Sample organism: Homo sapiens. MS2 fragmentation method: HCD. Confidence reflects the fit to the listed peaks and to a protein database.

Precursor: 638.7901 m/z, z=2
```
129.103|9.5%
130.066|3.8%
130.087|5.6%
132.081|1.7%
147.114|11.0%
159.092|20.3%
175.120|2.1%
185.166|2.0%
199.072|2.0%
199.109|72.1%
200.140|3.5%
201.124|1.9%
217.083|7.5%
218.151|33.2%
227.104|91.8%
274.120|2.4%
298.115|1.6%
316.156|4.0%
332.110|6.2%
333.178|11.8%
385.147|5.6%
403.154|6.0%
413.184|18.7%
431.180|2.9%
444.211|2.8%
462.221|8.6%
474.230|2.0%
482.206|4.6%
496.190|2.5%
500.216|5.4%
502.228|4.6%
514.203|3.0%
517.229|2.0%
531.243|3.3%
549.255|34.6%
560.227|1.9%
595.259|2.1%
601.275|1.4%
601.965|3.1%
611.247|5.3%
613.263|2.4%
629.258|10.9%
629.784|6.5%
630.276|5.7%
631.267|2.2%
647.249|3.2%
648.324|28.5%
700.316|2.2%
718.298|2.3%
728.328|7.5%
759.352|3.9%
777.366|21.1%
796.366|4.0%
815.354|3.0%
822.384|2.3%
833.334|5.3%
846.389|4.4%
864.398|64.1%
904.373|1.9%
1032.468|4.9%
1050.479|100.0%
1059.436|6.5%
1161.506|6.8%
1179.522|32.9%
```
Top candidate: PEWSEVSEDAK
Posterior probability: 99%
Close rivals: none in contention
Chemical formula: C55H81N13O22
Calculated mass: 1275.5619 Da
Error: +2.9 ppm
Backbone bonds with an ion: 10 of 10
Organism: Homo sapiens
Neutral mass: 1275.566 Da
Residues whose order the peaks leave open: none
Annotation:
```
129.103|9.5% "y1-H2O+"
130.066|3.8% "?"
130.087|5.6% "y1-NH3+"
132.081|1.7% "?"
147.114|11.0% "y1+"
159.092|20.3% "W immonium"
175.120|2.1% "?"
185.166|2.0% "?"
199.072|2.0% "internal SE-H2O"
199.109|72.1% "a2+"
200.140|3.5% "y2-H2O+"
201.124|1.9% "y2-NH3+"
217.083|7.5% "internal SE"
218.151|33.2% "y2+"
227.104|91.8% "b2+"
274.120|2.4% "internal WS"
298.115|1.6% "?"
316.156|4.0% "y3-NH3+"
332.110|6.2% "internal SED"
333.178|11.8% "y3+"
385.147|5.6% "?"
403.154|6.0% "?"
413.184|18.7% "b3+"
431.180|2.9% "internal VSED"
444.211|2.8% "y4-H2O+"
462.221|8.6% "y4+"
474.230|2.0% "?"
482.206|4.6% "b4-H2O+"
496.190|2.5% "?"
500.216|5.4% "b4+"
502.228|4.6% "?"
514.203|3.0% "?"
517.229|2.0% "y9-NH3++"
531.243|3.3% "y5-H2O+"
549.255|34.6% "y5+"
560.227|1.9% "?"
595.259|2.1% "?"
601.275|1.4% "?"
601.965|3.1% "?"
611.247|5.3% "b5-H2O+"
613.263|2.4% "?"
629.258|10.9% "b5+"
629.784|6.5% "prec-H2O++"
630.276|5.7% "prec-NH3++"
631.267|2.2% "?"
647.249|3.2% "?"
648.324|28.5% "y6+"
700.316|2.2% "?"
718.298|2.3% "?"
728.328|7.5% "b6+"
759.352|3.9% "y7-H2O+"
777.366|21.1% "y7+"
796.366|4.0% "?"
815.354|3.0% "b7+"
822.384|2.3% "?"
833.334|5.3% "?"
846.389|4.4% "y8-H2O+"
864.398|64.1% "y8+"
904.373|1.9% "?"
1032.468|4.9% "y9-H2O+"
1050.479|100.0% "y9+"
1059.436|6.5% "b9+"
1161.506|6.8% "y10-H2O+"
1179.522|32.9% "y10+"
```